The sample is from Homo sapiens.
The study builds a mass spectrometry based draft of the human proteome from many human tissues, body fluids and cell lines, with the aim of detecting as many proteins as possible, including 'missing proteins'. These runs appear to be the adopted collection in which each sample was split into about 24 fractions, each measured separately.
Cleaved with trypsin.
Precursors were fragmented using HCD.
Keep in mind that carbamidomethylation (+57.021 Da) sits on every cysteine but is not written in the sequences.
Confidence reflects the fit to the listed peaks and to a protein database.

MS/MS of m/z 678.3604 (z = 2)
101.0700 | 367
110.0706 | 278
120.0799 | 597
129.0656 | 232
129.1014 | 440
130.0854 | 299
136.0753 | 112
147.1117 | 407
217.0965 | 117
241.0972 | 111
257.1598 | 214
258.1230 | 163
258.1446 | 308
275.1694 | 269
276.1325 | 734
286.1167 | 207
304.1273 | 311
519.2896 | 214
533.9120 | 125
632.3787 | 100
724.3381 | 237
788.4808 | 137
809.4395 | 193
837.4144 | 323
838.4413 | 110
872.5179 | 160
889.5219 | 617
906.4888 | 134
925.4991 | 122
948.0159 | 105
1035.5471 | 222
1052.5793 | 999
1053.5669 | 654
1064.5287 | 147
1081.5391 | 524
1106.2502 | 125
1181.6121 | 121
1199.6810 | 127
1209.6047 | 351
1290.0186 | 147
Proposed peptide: (+42.01)-NFYTRLPFQK (99%)
PTMs: acetylation on the N-terminus; Chemical formula: C65H94N16O16; Intensity explained: 74%; Backbone bonds with an ion: 7 of 9; Organism: Homo sapiens; Observed mass: 1354.706 Da; Order taken from the database: N1-F2, P7-F8
Fragment matches: imm. Q at 101.07 | imm. F at 120.08 | a1 at 129.07 | y1-18 at 129.10 | y1-17 at 130.09 | imm. Y at 136.08 | y1 at 147.11 | y2-18 at 257.16 | y2-17 at 258.14 | y2 at 275.17 | a2 at 276.13 | b2-18 at 286.12 | b2 at 304.13 | y4 at 519.29 | y5 at 632.38 | b5 at 724.34 | y6 at 788.48 | b6 at 837.41 | y7 at 889.52 | y8-17 at 1035.55 | y8 at 1052.58 | b8 at 1081.54 | b9 at 1209.60